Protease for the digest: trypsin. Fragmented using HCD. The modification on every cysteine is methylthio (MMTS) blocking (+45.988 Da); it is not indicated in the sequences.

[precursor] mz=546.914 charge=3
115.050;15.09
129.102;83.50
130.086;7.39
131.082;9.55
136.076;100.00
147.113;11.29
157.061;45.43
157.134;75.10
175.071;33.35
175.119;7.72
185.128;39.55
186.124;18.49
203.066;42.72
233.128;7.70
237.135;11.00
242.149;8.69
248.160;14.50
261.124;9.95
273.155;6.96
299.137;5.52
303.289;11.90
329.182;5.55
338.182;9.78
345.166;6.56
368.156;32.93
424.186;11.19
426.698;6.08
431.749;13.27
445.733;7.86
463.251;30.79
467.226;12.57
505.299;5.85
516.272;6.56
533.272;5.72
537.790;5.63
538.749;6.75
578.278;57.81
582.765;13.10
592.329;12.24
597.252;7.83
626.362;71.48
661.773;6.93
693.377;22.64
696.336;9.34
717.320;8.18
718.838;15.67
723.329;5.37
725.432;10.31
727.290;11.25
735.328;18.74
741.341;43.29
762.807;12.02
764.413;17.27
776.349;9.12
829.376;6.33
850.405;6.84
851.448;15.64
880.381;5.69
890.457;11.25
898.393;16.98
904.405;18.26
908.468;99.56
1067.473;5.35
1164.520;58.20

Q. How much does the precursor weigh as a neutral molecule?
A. The calculation (m/z − 1.00728) × 3 returns 1637.720 Da.

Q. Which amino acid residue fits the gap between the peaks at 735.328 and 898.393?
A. The spacing of 163.065 matches tyrosine (Y), whose residue mass is 163.063.

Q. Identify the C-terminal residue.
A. Lysine [K].

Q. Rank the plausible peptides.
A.
1) SDSGKPYYYN[Deamidated]SQTK (98%)

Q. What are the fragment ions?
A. {"129.102": "y1-H2O", "130.086": "y1-NH3", "136.076": "immonium Y", "147.113": "y1", "175.071": "a2", "203.066": "b2", "248.160": "y2", "273.155": "int(SGK)", "424.186": "int(PYY)", "463.251": "y4", "578.278": "y5", "582.765": "y9++", "717.320": "b7-H2O", "718.838": "y12++", "723.329": "y6-H2O", "735.328": "b7", "741.341": "y6", "776.349": "y13++", "880.381": "b8-H2O", "898.393": "b8", "904.405": "y7", "1067.473": "y8", "1164.520": "y9"}

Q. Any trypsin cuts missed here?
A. Missed cleavages: none.